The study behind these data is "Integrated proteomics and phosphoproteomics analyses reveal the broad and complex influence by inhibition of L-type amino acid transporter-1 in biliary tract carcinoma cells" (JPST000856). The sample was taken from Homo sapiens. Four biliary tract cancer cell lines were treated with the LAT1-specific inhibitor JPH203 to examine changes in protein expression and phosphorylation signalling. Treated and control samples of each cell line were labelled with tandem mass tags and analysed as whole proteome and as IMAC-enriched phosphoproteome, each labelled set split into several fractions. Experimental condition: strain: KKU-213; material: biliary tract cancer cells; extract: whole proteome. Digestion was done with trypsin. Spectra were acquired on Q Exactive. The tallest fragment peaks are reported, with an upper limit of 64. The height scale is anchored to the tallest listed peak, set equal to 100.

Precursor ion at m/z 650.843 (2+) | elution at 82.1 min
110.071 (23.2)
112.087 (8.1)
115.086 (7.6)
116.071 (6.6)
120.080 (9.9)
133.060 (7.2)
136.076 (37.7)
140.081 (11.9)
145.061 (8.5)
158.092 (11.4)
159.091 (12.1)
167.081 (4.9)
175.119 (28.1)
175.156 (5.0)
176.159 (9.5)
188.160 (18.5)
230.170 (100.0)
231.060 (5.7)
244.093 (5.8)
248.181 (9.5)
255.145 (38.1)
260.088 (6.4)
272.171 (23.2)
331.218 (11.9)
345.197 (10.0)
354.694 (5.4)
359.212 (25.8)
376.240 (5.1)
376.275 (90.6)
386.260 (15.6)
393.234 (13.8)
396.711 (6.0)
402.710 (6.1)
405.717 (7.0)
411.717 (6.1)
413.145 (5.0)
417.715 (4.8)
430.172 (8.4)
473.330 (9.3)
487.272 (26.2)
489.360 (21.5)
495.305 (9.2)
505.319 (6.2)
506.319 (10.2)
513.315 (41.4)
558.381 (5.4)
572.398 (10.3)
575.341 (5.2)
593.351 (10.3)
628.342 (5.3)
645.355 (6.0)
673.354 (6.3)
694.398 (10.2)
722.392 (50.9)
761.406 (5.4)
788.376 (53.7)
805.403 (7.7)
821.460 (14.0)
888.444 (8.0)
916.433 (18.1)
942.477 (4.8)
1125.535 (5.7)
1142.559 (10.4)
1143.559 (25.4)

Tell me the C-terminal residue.
R = arginine.

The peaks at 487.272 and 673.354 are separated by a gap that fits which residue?
That is a gap of 186.082, so it matches tryptophan (W) (residue mass 186.079).

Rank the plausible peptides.
(tmt)-EQWDQLPR
Posterior probability: 90%

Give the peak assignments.
112.09 Imm-R-17, 158.09 y1-17, 159.09 Imm-W, 175.12 y1, 230.17 whole tag, 255.15 y2-17, 272.17 y2, 331.22 a1, 359.21 b1, 430.17 int QWD, 487.27 b2, 495.31 y4-18, 513.32 y4, 628.34 y5, 645.36 a3, 673.35 b3, 788.38 b4, 888.44 a5, 916.43 b5, 942.48 y7

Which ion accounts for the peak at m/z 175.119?
The ion at m/z 175.119 is y1, corresponding to the last residue (R), charge 1+.

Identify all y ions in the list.
y1, y2, y4, y5 and y7.